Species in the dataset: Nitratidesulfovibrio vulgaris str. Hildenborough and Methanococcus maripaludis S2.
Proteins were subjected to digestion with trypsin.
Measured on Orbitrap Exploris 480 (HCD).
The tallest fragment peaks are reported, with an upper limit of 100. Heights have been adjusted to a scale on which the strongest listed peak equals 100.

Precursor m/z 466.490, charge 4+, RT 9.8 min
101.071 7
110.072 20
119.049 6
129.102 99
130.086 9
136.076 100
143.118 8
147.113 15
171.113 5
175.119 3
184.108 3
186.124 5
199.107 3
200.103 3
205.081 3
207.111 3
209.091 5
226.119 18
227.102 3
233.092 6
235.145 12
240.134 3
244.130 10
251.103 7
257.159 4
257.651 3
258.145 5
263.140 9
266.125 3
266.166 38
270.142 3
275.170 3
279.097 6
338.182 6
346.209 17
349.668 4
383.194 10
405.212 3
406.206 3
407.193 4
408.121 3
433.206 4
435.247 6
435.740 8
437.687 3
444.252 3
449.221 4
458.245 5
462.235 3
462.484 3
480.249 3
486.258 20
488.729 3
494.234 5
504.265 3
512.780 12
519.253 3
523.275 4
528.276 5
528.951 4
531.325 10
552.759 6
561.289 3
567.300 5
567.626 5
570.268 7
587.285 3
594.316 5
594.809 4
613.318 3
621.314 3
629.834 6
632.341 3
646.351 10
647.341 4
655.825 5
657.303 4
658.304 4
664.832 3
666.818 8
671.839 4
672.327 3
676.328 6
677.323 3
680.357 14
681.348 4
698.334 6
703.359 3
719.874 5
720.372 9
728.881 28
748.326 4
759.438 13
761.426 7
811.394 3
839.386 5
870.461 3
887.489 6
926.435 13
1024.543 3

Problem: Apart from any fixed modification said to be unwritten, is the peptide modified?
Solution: No, none.

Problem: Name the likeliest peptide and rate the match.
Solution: YDKPTAYHQLDGKAQK
Confidence in the match: 99%
Next best: none

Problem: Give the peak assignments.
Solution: 147.11 y1 +K, 275.17 y2 +Q, 346.21 y3 +A, 531.33 y5 +GK, 266.17 y5^2, 646.35 y6 +D, 759.44 y7 +L, 887.49 y8 +Q, 444.25 y8^2, 1024.54 y9 +H, 512.78 y9^2, 594.32 y10^2 +Y, 629.83 y11^2 +A, 680.36 y12^2 +T, 728.88 y13^2 +P, 486.26 y13^3, 528.95 y14^3 +K, 567.30 y15^3 +D, 279.10 b2 +YD, 407.19 b3 +K, 676.33 b6 +PTA, 839.39 b7 +Y, 488.73 b8^2 +H, 552.76 b9^2 +Q, 666.82 b11^2 +LD, 129.10 y1-H2O, 130.09 y1-NH3, 257.16 y2-H2O, 258.15 y2-NH3, 257.65 y5-NH3^2, 870.46 y8-NH3, 435.25 y8-H2O^2, 435.74 y8-NH3^2, 504.27 y9-NH3^2, 621.31 y11-NH3^2, 671.84 y12-NH3^2, 719.87 y13-H2O^2, 720.37 y13-NH3^2, 587.29 b5-H2O, 658.30 b11-NH3^2, 251.10 a2, 811.39 a7, 462.24 precursor-NH3^4, 171.11 int(PT-CO), 186.12 int(GK), 199.11 int(PT), 200.10 int(AQ), 244.13 int(DK), 266.13 int(HQ), 433.21 int(PTAY), 494.23 int(HQLD), 570.27 int(PTAYH), 101.07 Q immonium, 110.07 H immonium, 136.08 Y immonium, 462.48 precursor-NH3^4 13C

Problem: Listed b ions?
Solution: b2, b3, b6, b7, b8, b9 and b11.

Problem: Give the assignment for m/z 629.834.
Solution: The signal at m/z 629.834 is annotated y11^2: the last 11 residues (AYHQLDGKAQK), charge 2+.

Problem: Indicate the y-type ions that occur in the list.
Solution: y1, y2, y3, y5, y6, y7, y8, y9, y10, y11, y12, y13, y14 and y15.